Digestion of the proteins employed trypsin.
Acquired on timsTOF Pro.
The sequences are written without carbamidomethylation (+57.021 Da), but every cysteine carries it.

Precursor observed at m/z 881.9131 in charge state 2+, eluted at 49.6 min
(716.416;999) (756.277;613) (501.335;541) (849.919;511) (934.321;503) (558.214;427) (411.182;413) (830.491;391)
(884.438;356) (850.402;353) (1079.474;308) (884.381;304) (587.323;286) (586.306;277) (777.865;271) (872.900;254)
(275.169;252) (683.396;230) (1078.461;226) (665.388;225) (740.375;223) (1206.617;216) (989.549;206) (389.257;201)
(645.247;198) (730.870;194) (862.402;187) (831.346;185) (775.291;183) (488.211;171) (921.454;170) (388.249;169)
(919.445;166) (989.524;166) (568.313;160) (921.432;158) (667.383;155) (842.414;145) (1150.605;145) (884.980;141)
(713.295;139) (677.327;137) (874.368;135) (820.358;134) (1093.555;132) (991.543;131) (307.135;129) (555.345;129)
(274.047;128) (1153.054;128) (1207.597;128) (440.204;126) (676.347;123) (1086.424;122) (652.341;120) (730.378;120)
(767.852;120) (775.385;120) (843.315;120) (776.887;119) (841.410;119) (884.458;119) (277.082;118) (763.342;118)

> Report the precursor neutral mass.
1761.812 Da, where the mass equals 2 times (m/z − 1.00728).

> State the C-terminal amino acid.
K = lysine.

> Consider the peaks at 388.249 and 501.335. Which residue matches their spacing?
The gap is 113.086, which matches leucine or isoleucine (L/I), residue mass 113.084.

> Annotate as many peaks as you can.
{"y7": 716.416, "b7-H2O": 756.277, "y4": 501.335, "b8": 934.321, "b5": 558.214, "b4": 411.182, "prec-H2O²⁺": 872.900, "y2": 275.169, "y9": 989.549, "b6": 645.247, "y3": 388.249, "y5-NH3": 555.345, "b10-H2O": 1086.424, "y14-H2O²⁺": 767.852}

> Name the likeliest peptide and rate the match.
1) [-17.0265]-QVAEM[+15.9949]SECLGSALIQK [0.99]